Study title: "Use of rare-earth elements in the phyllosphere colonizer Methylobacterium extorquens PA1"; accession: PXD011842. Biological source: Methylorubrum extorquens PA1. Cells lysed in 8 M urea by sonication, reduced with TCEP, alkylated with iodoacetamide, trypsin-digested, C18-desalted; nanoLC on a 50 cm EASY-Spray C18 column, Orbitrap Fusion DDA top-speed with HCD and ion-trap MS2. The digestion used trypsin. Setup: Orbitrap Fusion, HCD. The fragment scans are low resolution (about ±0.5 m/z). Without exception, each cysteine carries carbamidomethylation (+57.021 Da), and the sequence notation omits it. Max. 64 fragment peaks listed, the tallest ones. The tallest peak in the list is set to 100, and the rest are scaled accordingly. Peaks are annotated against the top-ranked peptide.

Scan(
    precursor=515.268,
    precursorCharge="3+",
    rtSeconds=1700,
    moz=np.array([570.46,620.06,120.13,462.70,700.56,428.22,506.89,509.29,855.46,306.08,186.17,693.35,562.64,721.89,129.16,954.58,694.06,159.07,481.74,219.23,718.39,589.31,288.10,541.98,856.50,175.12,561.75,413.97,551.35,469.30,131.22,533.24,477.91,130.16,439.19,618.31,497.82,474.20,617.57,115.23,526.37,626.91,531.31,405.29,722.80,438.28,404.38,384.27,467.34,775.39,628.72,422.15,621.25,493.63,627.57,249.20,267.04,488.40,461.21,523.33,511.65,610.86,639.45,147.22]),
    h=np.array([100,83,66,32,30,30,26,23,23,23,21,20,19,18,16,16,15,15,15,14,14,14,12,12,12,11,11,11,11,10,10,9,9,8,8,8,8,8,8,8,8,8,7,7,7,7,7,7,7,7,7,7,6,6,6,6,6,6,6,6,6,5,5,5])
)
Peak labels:
175.12: y1 +R
474.20: y4 +ELG
589.31: y5 +D
718.39: y6 +E
855.46: y7 +H
428.22: y7(2+)
954.58: y8 +V
477.91: y8(2+)
541.98: y9(2+) +K
570.46: y10(2+) +G
620.06: y11(2+) +V
693.35: y12(2+) +F
462.70: y12(3+)
721.89: y13(2+) +G
481.74: y13(3+)
159.07: b2 +TG
306.08: b3 +F
405.29: b4 +V
288.10: b3-18
131.22: a2
413.97: b8(2+) or y11(3+)
509.29: parent-18(3+)
120.13: imm(F)
856.50: y7+i
What it could be:
1) TGFVGKVHEDELGR (confidence 99%)
Mods: none | Molecular formula: C67H106N20O22 | Theoretical neutral mass: 1542.7791 Da | Backbone bonds with an ion: 11 of 13 | Measured neutral mass: 1542.782 Da